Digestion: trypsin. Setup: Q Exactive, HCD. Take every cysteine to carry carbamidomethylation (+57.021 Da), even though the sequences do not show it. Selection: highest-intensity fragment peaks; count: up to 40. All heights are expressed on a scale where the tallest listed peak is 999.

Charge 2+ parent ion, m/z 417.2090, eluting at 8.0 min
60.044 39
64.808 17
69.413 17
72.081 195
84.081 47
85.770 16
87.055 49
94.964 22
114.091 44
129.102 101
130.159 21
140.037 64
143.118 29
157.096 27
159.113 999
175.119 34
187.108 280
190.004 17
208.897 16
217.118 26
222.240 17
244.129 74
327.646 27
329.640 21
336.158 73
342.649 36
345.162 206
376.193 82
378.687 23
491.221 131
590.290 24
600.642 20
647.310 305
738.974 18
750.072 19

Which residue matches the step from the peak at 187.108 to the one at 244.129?
Here the gap is 57.021, a match for glycine (G) with its residue mass of 57.021.

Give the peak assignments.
{"175.119": "y1 +R", "376.193": "y3 +SN", "491.221": "y4 +D", "590.290": "y5 +V", "647.310": "y6 +G", "187.108": "b2 +SV", "244.129": "b3 +G", "60.044": "a1", "159.113": "a2", "129.102": "internal-VG-CO", "157.096": "internal-VG", "72.081": "V immonium", "87.055": "N immonium"}

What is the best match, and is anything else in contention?
SVGVDSNR, 99%